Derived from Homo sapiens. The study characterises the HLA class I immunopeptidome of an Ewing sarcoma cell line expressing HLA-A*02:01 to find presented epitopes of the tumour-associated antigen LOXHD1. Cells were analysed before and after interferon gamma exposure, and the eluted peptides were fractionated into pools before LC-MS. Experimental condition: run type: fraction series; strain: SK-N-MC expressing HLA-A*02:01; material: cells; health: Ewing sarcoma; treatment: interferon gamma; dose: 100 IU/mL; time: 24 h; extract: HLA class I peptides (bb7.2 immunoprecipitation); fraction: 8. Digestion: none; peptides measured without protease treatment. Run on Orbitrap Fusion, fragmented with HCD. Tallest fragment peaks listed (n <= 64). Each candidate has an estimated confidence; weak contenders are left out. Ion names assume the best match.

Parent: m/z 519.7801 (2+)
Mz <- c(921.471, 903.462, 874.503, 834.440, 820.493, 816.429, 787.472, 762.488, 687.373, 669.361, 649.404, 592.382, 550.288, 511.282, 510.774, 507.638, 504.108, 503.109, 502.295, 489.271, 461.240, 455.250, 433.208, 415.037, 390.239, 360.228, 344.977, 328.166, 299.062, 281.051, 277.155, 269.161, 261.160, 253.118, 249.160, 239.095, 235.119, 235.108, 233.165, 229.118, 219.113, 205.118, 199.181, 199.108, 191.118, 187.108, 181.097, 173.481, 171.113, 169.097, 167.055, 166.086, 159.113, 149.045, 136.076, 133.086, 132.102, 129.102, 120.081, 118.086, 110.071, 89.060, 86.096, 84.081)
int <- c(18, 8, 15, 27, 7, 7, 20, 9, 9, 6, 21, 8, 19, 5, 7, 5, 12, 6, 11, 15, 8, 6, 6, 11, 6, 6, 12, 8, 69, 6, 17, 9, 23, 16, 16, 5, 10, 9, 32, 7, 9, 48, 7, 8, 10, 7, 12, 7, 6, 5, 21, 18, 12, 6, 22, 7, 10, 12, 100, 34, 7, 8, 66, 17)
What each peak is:
y(1) +V	118.086
y(2) +S	205.118
y(5) +PTF	550.288
b(2) +FI	261.160
b(3) +V	360.228
b(4) +E	489.271
b(6) +PT	687.373
b(7) +F	834.440
b(8) +S	921.471
y(2)-H2O	187.108
b(6)-H2O	669.361
b(7)-H2O	816.429
b(8)-H2O	903.462
a(2)	233.165
precursor-H2O 2+	510.774
internal PT-CO	171.113
internal PT-H2O	181.097
internal PT	199.108
internal VE	229.118
internal FS	235.108
internal PTFS	433.208
Imm-L/I	86.096
Imm-F	120.081
Possible identities:
1. FIVEPTFSV, probability 0.99
Mods: none
Theoretical neutral mass: 1037.5433 Da
Bonds covered: 6 of 8
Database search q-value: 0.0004
Protein: Dual specificity calcium/calmodulin-dependent 3',5'-cyclic nucleotide phosphodiesterase 1B (PDE1B, Q01064)
Taxon: Homo sapiens
Neutral mass: 1037.546 Da
Residues whose order the peaks leave open: F1-I2, P5-T6